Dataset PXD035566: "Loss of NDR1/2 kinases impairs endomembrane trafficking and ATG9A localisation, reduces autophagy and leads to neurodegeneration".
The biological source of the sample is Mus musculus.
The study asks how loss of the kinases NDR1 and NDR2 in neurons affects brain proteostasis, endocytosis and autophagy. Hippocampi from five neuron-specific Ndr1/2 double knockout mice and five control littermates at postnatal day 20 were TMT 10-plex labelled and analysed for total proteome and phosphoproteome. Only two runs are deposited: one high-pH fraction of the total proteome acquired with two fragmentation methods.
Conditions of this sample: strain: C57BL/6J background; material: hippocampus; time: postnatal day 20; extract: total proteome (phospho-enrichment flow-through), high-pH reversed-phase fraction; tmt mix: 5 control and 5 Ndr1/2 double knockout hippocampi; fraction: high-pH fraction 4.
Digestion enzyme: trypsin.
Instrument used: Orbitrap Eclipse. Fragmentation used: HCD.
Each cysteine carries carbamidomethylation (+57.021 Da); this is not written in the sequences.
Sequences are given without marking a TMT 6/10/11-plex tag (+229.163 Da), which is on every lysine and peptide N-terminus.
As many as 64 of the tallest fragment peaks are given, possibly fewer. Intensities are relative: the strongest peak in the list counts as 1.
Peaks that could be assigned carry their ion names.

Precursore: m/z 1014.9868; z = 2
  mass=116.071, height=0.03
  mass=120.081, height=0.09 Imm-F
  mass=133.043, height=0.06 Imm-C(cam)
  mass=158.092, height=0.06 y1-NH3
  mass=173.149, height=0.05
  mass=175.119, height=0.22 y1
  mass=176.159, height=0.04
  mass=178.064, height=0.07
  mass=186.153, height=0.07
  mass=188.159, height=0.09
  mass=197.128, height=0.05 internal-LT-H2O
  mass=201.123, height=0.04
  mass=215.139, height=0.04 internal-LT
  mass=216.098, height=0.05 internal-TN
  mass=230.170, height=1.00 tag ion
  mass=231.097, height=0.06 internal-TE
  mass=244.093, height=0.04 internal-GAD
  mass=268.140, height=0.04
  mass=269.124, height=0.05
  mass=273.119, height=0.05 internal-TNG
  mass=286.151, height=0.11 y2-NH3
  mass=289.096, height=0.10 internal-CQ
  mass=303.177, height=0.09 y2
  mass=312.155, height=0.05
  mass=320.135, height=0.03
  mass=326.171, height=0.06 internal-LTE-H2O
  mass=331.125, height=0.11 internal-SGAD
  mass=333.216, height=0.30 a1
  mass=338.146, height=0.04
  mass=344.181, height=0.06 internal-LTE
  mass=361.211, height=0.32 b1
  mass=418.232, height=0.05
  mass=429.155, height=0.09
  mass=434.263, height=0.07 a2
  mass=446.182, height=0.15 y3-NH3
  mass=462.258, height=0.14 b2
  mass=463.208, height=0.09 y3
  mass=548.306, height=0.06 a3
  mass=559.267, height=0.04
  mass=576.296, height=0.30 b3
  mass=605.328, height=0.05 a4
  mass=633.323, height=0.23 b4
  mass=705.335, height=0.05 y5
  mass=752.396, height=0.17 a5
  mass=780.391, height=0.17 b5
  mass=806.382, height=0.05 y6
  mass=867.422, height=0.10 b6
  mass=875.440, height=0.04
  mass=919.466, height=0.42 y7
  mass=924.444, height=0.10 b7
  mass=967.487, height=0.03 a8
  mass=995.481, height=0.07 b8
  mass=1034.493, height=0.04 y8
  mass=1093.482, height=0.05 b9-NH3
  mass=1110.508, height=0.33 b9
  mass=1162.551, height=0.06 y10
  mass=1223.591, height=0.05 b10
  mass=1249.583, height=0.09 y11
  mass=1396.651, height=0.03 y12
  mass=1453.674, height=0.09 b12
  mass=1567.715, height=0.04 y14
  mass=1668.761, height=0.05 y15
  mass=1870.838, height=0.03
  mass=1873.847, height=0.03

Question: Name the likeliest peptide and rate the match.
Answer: MTNGFSGADLTEICQR
Conf.: 99%